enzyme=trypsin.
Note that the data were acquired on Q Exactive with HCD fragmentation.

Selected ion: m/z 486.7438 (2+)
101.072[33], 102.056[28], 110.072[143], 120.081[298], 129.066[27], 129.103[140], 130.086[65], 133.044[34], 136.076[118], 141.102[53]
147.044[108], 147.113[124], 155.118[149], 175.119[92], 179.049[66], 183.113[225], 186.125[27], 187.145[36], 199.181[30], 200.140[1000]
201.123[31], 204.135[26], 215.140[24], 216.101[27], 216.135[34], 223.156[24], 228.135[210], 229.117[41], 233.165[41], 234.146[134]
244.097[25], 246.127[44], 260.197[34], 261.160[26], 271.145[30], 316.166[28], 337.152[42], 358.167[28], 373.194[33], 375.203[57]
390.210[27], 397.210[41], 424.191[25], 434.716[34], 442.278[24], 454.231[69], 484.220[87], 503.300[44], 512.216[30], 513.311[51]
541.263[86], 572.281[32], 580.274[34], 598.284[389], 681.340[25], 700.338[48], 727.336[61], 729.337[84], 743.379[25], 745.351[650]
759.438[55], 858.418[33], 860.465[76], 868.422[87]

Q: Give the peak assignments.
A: 147.113 is y1 +K; 234.146 is y2 +S; 397.210 is y3 +Y; 454.231 is y4 +G; 541.263 is y5 +S; 598.284 is y6 +G; 745.351 is y7 +F; 228.135 is b2 +NL; 375.203 is b3 +F; 129.103 is y1-H2O; 130.086 is y1-NH3; 216.135 is y2-H2O; 580.274 is y6-H2O; 727.336 is y7-H2O; 200.140 is a2; 233.165 is internal LF-CO; 261.160 is internal LF; 120.081 is imm F; 136.076 is imm Y

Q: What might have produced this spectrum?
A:
  NLFGSGYSK 99%

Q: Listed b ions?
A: b2 and b3.